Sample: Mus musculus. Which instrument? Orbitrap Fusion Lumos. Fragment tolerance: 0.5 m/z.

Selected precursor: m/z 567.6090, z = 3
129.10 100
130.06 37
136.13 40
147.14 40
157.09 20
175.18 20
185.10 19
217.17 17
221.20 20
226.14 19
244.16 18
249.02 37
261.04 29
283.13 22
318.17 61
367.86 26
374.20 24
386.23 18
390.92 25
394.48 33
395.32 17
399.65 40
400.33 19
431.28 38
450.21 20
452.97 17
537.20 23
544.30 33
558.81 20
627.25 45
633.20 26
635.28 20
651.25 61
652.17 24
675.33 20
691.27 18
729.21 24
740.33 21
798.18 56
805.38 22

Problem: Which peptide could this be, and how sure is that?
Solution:
- (pyro)-QHSNSNM(ox)VIM(ox)LIGNK [firm, 99%]

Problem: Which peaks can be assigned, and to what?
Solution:
* 129.10 = y1-H2O
* 147.14 = y1
* 244.16 = y2-NH3
* 249.02 = b2
* 261.04 = y2
* 318.17 = y3
* 399.65 = b7 2+
* 431.28 = y4
* 450.21 = b4
* 537.20 = b5
* 544.30 = y5
* 633.20 = b6-H2O
* 651.25 = b6
* 652.17 = b6 isotope
* 691.27 = y6
* 798.18 = b7

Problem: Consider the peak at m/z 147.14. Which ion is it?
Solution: m/z 147.14 corresponds to y1, i.e. the last residue (K), charge 1+.

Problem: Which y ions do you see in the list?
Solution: y1, y2, y3, y4, y5 and y6.

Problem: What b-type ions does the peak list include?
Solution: b2, b4, b5, b6 and b7.